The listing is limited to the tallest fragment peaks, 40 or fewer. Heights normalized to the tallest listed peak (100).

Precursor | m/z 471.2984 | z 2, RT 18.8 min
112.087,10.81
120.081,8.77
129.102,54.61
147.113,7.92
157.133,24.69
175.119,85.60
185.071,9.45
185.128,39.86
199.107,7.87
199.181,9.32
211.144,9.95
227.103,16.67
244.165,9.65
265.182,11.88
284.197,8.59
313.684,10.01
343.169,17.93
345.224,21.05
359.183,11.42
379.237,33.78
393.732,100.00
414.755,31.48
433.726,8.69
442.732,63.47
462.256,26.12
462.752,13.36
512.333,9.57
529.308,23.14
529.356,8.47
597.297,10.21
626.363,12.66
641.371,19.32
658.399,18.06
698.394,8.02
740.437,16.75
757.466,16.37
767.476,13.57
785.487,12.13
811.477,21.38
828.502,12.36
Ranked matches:
1. IAVEVVRR | secure
Modified residues: none
Molecular formula: C41H76N14O11
Theoretical neutral mass: 940.5818 Da
Precursor error: +0.5 ppm
Intensity explained: 45%
Organism: Homo sapiens
Assignments:
y_1+ 175.12
y_4+ 529.36
y_4++ 265.18
y_5+ 658.40
y_6+ 757.47
y_6++ 379.24
y_7+ 828.50
y_7++ 414.76
b_2+ 185.13
b_3+ 284.20
b_7+ 767.48
y_4-NH3+ 512.33
y_5-NH3+ 641.37
y_6-NH3+ 740.44
y_7-NH3+ 811.48
a_2+ 157.13
immonium R-NH3 112.09

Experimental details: Biological source: Homo sapiens. Sample conditions: material: right atrium biopsy; clinical group: mitral valve regurgitation; fraction: 1. Protease: trypsin. Instrument: Q Exactive (fragmentation by HCD).